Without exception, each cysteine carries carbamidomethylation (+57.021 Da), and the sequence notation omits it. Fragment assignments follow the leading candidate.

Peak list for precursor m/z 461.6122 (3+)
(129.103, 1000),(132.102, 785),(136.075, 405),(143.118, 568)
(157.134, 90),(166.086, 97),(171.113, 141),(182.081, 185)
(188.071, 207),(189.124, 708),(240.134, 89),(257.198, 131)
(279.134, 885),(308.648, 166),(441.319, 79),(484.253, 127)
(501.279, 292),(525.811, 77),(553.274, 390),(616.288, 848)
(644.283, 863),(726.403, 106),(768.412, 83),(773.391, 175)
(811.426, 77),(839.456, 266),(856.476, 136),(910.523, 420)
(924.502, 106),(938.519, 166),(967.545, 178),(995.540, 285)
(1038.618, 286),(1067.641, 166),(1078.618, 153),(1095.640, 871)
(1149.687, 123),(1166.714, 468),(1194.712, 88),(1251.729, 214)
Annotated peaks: 132.102 [y(1) +L], 189.124 [y(2) +G], 257.198 [b(2) +KK], 129.103 [b(2)^2+], 441.319 [b(4) +AI], 1038.618 [b(10)], 1095.640 [b(11) +G], 1194.712 [b(12) +V], 1251.729 [b(13) +G], 171.113 [y(2)-18], 1078.618 [b(11)-17], 1067.641 [a(11)], 1166.714 [a(12)]
Hits: {"KKAIQNARGAGVGL": 0.90}
Elemental formula: C59H107N21O17
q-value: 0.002
Source protein: Mitochondrial prohibitin complex protein 2 (phb-2, P50093)
Protein positions: 10-23
Species: Caenorhabditis elegans
Observed mass: 1381.815 Da
Specificity: one end was not made by the enzyme
Order not shown by the fragments: A3-I4, Q5-A10

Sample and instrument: Sample from Caenorhabditis elegans. The sample: strain: syp-4::ha(ie29); gfp::cosa-1(meIs8); genotype: HA-tagged SYP-4, GFP-tagged COSA-1; material: meiotic nuclei from germline; time: young adult (48 hours after L1); medium: peptone-enriched nematode growth medium with E. coli OP50; treatment: bait: anti-HA antibody (SYP-4::HA); extract: anti-HA immunoprecipitation, in-gel digestion. Protease: chymotrypsin.